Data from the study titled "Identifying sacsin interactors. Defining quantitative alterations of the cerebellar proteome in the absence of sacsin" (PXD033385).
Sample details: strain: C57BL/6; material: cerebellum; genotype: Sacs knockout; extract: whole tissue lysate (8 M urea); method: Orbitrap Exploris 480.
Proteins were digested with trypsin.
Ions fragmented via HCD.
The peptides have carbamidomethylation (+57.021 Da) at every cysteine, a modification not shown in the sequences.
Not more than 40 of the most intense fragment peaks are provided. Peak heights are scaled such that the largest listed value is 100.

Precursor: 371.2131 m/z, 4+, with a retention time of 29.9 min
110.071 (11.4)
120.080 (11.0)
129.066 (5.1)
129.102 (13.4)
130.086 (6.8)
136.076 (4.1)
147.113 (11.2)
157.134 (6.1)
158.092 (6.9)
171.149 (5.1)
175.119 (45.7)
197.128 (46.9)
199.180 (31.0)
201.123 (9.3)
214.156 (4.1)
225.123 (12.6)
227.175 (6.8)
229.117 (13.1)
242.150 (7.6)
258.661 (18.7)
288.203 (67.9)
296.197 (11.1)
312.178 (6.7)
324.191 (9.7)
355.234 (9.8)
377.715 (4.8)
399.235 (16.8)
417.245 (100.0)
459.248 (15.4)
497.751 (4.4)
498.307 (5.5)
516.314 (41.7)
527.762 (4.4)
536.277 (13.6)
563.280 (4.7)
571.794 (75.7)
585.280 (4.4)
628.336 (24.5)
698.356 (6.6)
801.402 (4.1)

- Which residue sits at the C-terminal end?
  R (arginine).

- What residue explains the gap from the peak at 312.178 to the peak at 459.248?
  Gap: 147.070 | Match: phenylalanine (F) | Residue mass: 147.068

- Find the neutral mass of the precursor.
  Taking the proton mass 1.00728 off the m/z and then multiplying by 4 gives 1480.823 Da.

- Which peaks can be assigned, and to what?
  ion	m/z
y1 +R	175.119
y2 +H	312.178
y3 +F	459.248
y6 +NEV	801.402
y8²⁺ +NR	536.277
y9²⁺ +A	571.794
y10²⁺ +L	628.336
b2 +IL	227.175
y1-NH3	158.092
y8-NH3²⁺	527.762
y9-NH3²⁺	563.280
a2	199.180
Imm-H	110.071
Imm-F	120.080

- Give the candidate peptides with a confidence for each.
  {"ILLANRNEVFHR": "99%"}

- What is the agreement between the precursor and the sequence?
  Error in ppm: -2.0 (calculated m/z 371.2138).

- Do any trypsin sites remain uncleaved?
  The sequence shows 1: after R6.